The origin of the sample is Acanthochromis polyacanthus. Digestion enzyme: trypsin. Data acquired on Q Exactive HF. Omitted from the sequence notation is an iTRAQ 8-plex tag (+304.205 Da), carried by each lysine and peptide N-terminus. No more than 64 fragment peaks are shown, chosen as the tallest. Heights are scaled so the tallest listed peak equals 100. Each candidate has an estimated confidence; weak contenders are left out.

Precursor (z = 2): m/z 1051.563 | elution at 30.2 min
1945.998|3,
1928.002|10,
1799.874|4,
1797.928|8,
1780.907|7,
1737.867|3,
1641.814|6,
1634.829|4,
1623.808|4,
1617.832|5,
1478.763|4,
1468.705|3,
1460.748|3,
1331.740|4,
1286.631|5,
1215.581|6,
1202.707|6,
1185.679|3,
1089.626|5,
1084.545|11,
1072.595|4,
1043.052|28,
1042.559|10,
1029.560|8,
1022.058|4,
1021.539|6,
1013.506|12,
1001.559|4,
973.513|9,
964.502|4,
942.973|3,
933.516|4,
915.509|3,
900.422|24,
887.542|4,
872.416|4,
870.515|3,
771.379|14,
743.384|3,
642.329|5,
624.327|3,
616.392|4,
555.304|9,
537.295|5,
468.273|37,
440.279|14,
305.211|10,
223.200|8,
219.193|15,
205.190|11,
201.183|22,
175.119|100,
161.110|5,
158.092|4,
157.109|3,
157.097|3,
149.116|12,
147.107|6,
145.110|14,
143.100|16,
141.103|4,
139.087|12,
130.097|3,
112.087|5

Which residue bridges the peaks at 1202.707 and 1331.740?
With a residue mass of 129.043, glutamate (E) matches the gap of 129.033.

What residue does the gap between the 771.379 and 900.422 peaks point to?
The gap amounts to 129.043; the matching residue is glutamate (E) at residue mass 129.043.

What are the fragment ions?
* 175.119 = y1 +R
* 616.392 = y5
* 887.542 = y8 +ATV
* 1089.626 = y10 +AM
* 1202.707 = y11 +I
* 1331.740 = y12 +E
* 1634.829 = y15 +SSE
* 468.273 = b1 +Y
* 555.304 = b2 +S
* 642.329 = b3 +S
* 771.379 = b4 +E
* 900.422 = b5 +E
* 1013.506 = b6 +I
* 1084.545 = b7 +A
* 1215.581 = b8 +M
* 1286.631 = b9 +A
* 1928.002 = b15
* 964.502 = b15^2
* 157.109 = y1-H2O
* 158.092 = y1-NH3
* 870.515 = y8-NH3
* 1001.559 = y9-NH3
* 1072.595 = y10-NH3
* 1185.679 = y11-NH3
* 1617.832 = y15-NH3
* 537.295 = b2-H2O
* 624.327 = b3-H2O
* 1468.705 = b11-H2O
* 440.279 = a1
* 743.384 = a4
* 1042.559 = precursor-H2O^2
* 1043.052 = precursor-NH3^2
* 112.087 = R-NH3 immonium
* 305.211 = whole tag

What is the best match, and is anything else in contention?
YSSEEIAMATVTALRR (prob. 99%)

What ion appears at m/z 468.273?
The peak at m/z 468.273 comes from b1, that is, the first residue (Y), charge 1+.

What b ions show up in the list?
b1, b2, b3, b4, b5, b6, b7, b8, b9 and b15.

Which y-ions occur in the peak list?
y1, y5, y8, y10, y11, y12 and y15.

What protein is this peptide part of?
Fructose-bisphosphate aldolase (A0A3Q1ERN4), residues 244 to 259.